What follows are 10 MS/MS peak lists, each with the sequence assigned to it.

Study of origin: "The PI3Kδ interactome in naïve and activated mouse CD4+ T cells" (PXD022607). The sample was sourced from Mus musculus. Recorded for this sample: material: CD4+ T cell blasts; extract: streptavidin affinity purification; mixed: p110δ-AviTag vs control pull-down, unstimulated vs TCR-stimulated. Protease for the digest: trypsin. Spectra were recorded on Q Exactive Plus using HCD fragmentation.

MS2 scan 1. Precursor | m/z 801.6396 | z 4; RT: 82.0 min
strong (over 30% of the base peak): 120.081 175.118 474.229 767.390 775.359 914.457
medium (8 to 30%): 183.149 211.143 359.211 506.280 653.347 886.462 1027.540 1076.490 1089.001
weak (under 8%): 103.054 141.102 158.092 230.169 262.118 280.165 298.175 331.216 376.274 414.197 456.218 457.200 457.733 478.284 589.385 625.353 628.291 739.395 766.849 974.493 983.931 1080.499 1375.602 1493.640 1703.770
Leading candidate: (+229.16)-EFFNFLPLSSQDPAPIREC(+57.02)HDPSDR
Confidence: 90%
Labelled peaks: imm. F 120.081, y1-NH3 158.092, y1 175.118, int(LP-CO) 183.149, int(LP) 211.143, cleaved tag 230.169, int(FN) 262.118, int(PLS-H2O) 280.165, int(PLS) 298.175, a1 331.216, b1 359.211, y4-H2O 456.218, y4-NH3 457.200, y4 474.229, a2 478.284, b2 506.280, a3 625.353, int(PLSSQD) 628.291, b3 653.347, a4 739.395, y13-NH3++ 766.849, b4 767.390, y13++ 775.359, a5 886.462, b5 914.457, y17++ 983.931, b6 1027.540, y19++ 1089.001

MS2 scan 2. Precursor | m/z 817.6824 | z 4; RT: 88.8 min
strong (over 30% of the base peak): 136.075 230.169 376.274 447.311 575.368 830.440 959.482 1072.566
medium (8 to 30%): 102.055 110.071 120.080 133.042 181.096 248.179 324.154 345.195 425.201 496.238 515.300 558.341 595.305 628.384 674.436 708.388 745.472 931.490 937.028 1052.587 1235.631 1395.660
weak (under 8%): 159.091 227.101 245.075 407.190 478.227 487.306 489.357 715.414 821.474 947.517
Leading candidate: (+229.16)-DGILSDEIYC(+57.02)PPETAVLLGSYAVQAK(+229.16)
Confidence: 99%
Labelled peaks: imm. E 102.055, imm. C(cam) 133.042, imm. Y 136.075, int(PE) 227.101, cleaved tag 230.169, int(DE) 245.075, int(PPE) 324.154, b1 345.195, y1 376.274, int(PPET) 425.201, y2 447.311, a3 487.306, int(PPETA) 496.238, b3 515.300, y3-NH3 558.341, y3 575.368, int(PPETAV) 595.305, b4 628.384, y4 674.436, b5 715.414, y5 745.472, b6 830.440, a7 931.490, y16++ 937.028, b7 959.482, y8 1052.587, b8 1072.566, b9 1235.631, b10 1395.660

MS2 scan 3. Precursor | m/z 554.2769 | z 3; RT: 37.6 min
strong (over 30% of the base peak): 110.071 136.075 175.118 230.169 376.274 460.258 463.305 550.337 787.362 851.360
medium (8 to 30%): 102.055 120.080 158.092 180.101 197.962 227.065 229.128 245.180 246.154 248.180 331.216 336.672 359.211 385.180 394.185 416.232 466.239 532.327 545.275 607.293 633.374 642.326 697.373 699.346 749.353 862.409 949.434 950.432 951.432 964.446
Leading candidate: (+229.16)-TEM(+15.99)EDLM(+15.99)SSK(+229.16)
Confidence: 99%
Labelled peaks: imm. E 102.055, cleaved tag 230.169, b1 331.216, y1 376.274, b2 460.258, y2 463.305, y3-H2O 532.327, y3 550.337, b3 607.293, y4-CH4SO 633.374, y4 697.373, b5-CH4SO 787.362, b5 851.360, b6 964.446

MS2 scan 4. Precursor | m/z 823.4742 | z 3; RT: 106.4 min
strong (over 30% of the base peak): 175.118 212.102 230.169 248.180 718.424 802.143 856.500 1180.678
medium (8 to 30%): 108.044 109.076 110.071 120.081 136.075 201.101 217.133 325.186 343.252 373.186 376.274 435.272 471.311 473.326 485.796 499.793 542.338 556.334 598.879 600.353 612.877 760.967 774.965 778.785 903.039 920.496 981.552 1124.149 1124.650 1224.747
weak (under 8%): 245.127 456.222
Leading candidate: (+229.16)-LQELRELIPNIPFQM(+15.99)LLR
Confidence: 99%
Labelled peaks: imm. F 120.081, y1 175.118, cleaved tag 230.169, int(IPN) 325.186, b1 343.252, int(PFQ) 373.186, b5++ 435.272, b2 471.311, b6++ 499.793, b7++ 556.334, b3 600.353, b8++ 612.877, b10++ 718.424, b11++ 774.965, precursor-CH4SO+++ 802.143, y7-CH4SO 856.500, y7 920.496, b6-NH3 981.552, y10-CH4SO 1180.678, b8 1224.747

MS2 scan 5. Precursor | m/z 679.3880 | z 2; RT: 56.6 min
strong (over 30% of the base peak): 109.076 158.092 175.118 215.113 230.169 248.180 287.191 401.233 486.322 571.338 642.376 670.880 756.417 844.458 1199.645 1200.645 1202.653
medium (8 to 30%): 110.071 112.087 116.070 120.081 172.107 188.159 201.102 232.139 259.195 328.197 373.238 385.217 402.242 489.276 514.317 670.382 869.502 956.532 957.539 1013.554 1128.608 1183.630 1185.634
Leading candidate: (+229.16)-GNLGANLSGLGR
Confidence: 99%
Labelled peaks: imm. R-NH3 112.087, y1-NH3 158.092, y1 175.118, y2-NH3 215.113, cleaved tag 230.169, y2 232.139, a1 259.195, b1 287.191, y3-NH3 328.197, a2 373.238, y4-NH3 385.217, b2 401.233, y4 402.242, a3 486.322, y5 489.276, b3 514.317, b4 571.338, b5 642.376, precursor-H2O++ 670.382, precursor-NH3++ 670.880, b6 756.417, y9 844.458, b7 869.502, b8 956.532, y10 957.539, b9 1013.554

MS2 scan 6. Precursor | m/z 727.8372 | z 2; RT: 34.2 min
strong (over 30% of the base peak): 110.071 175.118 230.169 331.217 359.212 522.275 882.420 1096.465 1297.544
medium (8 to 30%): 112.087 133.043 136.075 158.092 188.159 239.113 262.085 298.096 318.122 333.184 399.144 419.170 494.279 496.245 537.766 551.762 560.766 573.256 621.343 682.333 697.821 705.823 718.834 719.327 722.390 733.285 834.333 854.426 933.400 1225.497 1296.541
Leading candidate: (+229.16)-EYVTC(+57.02)HTC(+57.02)R
Confidence: 99%
Labelled peaks: imm. H 110.071, imm. R-NH3 112.087, imm. C(cam) 133.043, imm. Y 136.075, y1-NH3 158.092, y1 175.118, cleaved tag 230.169, int(HT) 239.113, int(TC(+57.02)) 262.085, int(C(+57.02)H) 298.096, y2-NH3 318.122, a1 331.217, b1 359.212, int(TC(+57.02)H) 399.144, y3-NH3 419.170, a2 494.279, b2 522.275, b7-H2O++ 551.762, b7++ 560.766, y4 573.256, b3 621.343, precursor-H2O++ 718.834, precursor-NH3++ 719.327, b4 722.390, y5 733.285, y6 834.333, a5 854.426, b5 882.420, y7 933.400, y8 1096.465

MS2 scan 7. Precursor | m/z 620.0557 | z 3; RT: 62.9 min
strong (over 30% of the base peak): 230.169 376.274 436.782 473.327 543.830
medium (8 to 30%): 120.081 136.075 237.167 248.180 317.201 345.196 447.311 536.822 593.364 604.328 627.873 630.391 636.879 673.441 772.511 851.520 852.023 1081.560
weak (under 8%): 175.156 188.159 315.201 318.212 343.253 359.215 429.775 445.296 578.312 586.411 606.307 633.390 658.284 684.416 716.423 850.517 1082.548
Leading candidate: (+229.16)-LK(+229.16)GDVDVSLPK(+229.16)
Confidence: 99%
Labelled peaks: cleaved tag 230.169, y2++ 237.167, b1 343.253, y1 376.274, b4++ 436.782, y2 473.327, b6++ 543.830, y3 586.411, b7++ 593.364, b8-H2O++ 627.873, b8++ 636.879, y4 673.441, b9-H2O++ 684.416, y5 772.511

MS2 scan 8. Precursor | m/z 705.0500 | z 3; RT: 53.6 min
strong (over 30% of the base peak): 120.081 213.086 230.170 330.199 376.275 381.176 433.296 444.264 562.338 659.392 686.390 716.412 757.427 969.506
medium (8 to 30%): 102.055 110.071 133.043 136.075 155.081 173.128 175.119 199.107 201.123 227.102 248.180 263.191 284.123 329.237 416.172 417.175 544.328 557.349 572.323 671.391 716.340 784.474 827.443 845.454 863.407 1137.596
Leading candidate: (+229.16)-VDIEAPDVSIEGPEGK(+229.16)
Confidence: 99%
Labelled peaks: imm. E 102.055, int(GP) 155.081, int(SI-CO) 173.128, int(PE-CO) 199.107, int(SI) 201.123, int(PD) 213.086, int(PE) 227.102, cleaved tag 230.170, int(APD) 284.123, b1 329.237, y4++ 330.199, y1 376.275, y2 433.296, b2 444.264, y3-H2O 544.328, b3 557.349, y3 562.338, y4 659.392, b4 686.390, y5 716.412, b5 757.427, y6-H2O 827.443, y6 845.454, b7 969.506, b9-H2O 1137.596

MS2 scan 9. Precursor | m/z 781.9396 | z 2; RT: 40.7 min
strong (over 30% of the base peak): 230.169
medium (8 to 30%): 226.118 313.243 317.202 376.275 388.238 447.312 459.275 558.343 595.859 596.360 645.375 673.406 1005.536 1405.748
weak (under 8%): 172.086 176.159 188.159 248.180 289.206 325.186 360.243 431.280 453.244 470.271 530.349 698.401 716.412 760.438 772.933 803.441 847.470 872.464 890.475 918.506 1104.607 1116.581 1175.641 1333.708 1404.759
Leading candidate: (+229.16)-SAAVSASSPEAK(+229.16)
Confidence: 99%
Labelled peaks: cleaved tag 230.169, a1 289.206, b1 317.202, a2 360.243, y1 376.275, b2 388.238, a3 431.280, y2 447.312, b3 459.275, a4 530.349, b4 558.343, b5 645.375, y4 673.406, b6-H2O 698.401, b6 716.412, y5 760.438, precursor-H2O++ 772.933, b7 803.441, y6 847.470, b8-H2O 872.464, b8 890.475, y7 918.506, y8 1005.536, y9 1104.607, y10 1175.641

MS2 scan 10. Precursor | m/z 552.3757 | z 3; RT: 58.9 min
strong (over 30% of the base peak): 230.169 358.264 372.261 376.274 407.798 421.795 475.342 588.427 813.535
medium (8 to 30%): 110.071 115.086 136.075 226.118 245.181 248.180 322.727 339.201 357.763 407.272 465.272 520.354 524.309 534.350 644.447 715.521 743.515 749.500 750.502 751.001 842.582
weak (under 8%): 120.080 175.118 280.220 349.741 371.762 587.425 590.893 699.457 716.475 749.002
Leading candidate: (+229.16)-K(+229.16)GVVPQLVK(+229.16)
Confidence: 99%
Labelled peaks: int(PQ) 226.118, cleaved tag 230.169, b2++ 322.727, int(PQL) 339.201, y1-H2O 358.264, b3++ 372.261, y1 376.274, y5++ 407.272, b4++ 421.795, y2 475.342, b6++ 534.350, b1 587.425, y3 588.427, b7++ 590.893, b2 644.447, y4-NH3 699.457, a3 715.521, b3 743.515, y5 813.535, b4 842.582